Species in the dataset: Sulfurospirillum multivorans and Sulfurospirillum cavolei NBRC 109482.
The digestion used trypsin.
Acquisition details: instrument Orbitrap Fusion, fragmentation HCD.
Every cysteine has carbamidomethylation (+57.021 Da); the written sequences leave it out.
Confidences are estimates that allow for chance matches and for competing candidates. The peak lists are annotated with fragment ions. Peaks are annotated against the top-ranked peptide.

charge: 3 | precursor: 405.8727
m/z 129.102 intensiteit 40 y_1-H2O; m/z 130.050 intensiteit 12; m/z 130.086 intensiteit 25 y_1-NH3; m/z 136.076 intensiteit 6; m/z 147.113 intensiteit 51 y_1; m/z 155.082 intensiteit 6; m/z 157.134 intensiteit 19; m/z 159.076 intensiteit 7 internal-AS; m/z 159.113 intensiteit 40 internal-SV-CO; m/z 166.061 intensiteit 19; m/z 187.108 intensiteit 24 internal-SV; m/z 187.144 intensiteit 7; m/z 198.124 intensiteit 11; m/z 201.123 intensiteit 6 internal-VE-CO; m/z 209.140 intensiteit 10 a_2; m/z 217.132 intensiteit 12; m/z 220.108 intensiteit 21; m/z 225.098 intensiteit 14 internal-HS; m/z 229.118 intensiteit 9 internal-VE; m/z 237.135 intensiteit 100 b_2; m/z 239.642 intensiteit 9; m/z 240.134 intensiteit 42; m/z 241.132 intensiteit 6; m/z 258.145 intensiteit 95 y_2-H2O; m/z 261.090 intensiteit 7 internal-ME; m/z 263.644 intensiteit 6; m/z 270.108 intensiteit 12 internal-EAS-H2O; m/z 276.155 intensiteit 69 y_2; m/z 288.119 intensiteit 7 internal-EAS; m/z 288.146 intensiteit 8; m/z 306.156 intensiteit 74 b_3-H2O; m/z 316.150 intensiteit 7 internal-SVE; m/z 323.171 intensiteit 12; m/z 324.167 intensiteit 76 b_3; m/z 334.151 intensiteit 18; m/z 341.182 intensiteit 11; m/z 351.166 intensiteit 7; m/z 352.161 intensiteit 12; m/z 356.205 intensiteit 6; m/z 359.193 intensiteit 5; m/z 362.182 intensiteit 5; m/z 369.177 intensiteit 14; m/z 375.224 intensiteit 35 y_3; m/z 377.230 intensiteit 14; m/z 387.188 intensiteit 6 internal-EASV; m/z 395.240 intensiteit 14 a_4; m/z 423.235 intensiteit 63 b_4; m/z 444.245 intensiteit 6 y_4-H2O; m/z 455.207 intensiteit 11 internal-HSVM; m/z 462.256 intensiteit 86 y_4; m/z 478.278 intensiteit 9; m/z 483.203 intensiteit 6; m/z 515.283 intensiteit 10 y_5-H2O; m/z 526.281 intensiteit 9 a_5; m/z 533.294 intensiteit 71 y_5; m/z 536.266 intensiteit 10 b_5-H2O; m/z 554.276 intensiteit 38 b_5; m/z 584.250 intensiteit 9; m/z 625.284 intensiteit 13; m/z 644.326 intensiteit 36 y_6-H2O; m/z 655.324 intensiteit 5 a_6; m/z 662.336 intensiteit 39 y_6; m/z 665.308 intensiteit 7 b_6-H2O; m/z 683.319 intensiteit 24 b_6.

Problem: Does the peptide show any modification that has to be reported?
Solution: Modifications to report: none.

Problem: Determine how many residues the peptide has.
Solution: It has 11 residues.

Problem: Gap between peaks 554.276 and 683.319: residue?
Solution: The two peaks differ by 129.043; this matches glutamate (E), residue mass 129.043.

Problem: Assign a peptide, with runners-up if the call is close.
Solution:
1) VHSVMEASVEK, probability 0.99

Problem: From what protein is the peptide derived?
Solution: Pyruvate-ferredoxin/flavodoxin oxidoreductase (por, A0AA86AQI5, Sulfurospirillum multivorans), residues 898 to 908.